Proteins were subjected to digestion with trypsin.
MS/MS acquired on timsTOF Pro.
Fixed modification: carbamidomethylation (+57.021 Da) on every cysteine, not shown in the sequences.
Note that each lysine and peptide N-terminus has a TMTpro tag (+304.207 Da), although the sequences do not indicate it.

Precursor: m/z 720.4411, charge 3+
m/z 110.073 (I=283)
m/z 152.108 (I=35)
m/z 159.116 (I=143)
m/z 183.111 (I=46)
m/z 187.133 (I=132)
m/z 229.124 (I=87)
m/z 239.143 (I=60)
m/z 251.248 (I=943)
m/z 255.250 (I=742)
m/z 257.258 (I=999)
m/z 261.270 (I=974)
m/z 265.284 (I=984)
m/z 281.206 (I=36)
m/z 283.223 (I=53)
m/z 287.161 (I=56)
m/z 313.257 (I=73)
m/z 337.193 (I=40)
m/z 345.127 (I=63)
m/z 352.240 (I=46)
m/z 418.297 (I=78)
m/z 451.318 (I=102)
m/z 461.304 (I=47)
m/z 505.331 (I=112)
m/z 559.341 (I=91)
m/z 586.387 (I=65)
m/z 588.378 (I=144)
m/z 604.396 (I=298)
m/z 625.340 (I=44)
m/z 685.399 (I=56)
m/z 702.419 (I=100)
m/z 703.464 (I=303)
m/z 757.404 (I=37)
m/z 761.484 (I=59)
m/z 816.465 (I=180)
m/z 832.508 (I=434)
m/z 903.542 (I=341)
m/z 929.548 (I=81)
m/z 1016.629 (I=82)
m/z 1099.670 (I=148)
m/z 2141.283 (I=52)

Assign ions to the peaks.
y1 at 451.318, y2 at 588.378, y3 at 702.419, y4 at 816.465, y5 at 929.548, b1 at 418.297, b2 at 505.331, b3 at 604.396, b4 at 703.464, b5 at 832.508, b6 at 903.542, b7 at 1016.629, y3-NH3 at 685.399, b3-H2O at 586.387, b8-H2O at 1099.670, imm. H at 110.073

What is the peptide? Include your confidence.
ISVVEALTLLNNHK - 0.99

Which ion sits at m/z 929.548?
m/z 929.548 is assigned as y5, that is, the last 5 residues (LNNHK), charge 1+.

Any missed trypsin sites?
No missed cleavages.

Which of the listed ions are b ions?
b1, b2, b3, b4, b5, b6 and b7.